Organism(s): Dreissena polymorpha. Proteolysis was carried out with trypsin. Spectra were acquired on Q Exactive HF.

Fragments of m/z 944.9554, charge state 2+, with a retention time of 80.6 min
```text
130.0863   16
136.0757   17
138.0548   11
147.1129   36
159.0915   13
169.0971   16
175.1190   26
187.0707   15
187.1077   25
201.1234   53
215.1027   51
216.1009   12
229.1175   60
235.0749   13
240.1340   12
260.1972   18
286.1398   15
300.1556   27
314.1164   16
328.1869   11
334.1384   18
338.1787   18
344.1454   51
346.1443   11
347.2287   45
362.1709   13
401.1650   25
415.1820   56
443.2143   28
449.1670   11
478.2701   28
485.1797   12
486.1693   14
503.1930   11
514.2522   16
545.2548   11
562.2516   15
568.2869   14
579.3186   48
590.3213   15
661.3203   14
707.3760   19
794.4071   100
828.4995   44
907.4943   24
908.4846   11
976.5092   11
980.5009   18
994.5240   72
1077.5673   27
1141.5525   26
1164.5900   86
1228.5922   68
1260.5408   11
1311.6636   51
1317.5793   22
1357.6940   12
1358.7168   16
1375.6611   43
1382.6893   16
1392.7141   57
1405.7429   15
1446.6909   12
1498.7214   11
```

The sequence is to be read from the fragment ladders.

The 2+ precursor at m/z 944.9554 corresponds to a neutral mass of 1887.896 Da.

y series, read from the C-terminus, beginning at water plus a proton (19.018):
y1 147.1129: +128.0951 = K
y2 260.1972: +113.0843 = L/I
y3 347.2287: +87.0315 = S
y4 478.2701: +131.0414 = M
y5 579.3186: +101.0485 = T
y6 707.3760: +128.0574 = Q
y7 794.4071: +87.0311 = S
y8 907.4943: +113.0872 = L/I
y9 994.5240: +87.0297 = S
y10 1141.5525: +147.0285 = M(+15.99)
y11 1228.5922: +87.0397 = S
y12 1375.6611: +147.0689 = F
y13 1446.6909: +71.0298 = A
Interval from the last y ion to the full peptide (MH+): 442.21 = a gap (residues unknown)

The b series goes from the N-terminus, and its starting value is a proton (1.007):
b2 215.1027: +214.0954 = a mass that would fit D + V
b3 328.1869: +113.0842 = L/I
b4 443.2143: +115.0274 = D
b5 514.2522: +71.0379 = A
b6 661.3203: +147.0681 = F

The steps fix <214.0954>LDAFSM(ox)SLSQTMSLK, where a mass stands for residues that they leave open. Mass does not tell L from I, so L stands for either.

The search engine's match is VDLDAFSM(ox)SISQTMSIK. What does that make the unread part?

The gap of 214.0954 is VD, calculated 214.095.
Its calculated mass is 1887.896 Da, and the precursor gives 1887.896.

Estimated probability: 99%
Marked peaks: 147.1129 is y1+ +K, 260.1972 is y2+ +I, 347.2287 is y3+ +S, 478.2701 is y4+ +M, 579.3186 is y5+ +T, 707.3760 is y6+ +Q, 794.4071 is y7+ +S, 907.4943 is y8+ +I, 994.5240 is y9+ +S, 1141.5525 is y10+ +M(ox), 1228.5922 is y11+ +S, 1375.6611 is y12+ +F, 1446.6909 is y13+ +A, 215.1027 is b2+ +VD, 328.1869 is b3+ +L, 443.2143 is b4+ +D, 514.2522 is b5+ +A, 661.3203 is b6+ +F, 130.0863 is y1-NH3+, 976.5092 is y9-H2O+, 1077.5673 is y10-CH4SO+, 1164.5900 is y11-CH4SO+, 1311.6636 is y12-CH4SO+, 187.1077 is a2+, 187.0707 is internal DA, 201.1234 is internal SI, 229.1175 is internal DL, 235.0749 is internal SM(ox), 300.1556 is internal LDA, 334.1384 is internal DAF, 344.1454 is internal DLD, 415.1820 is internal DLDA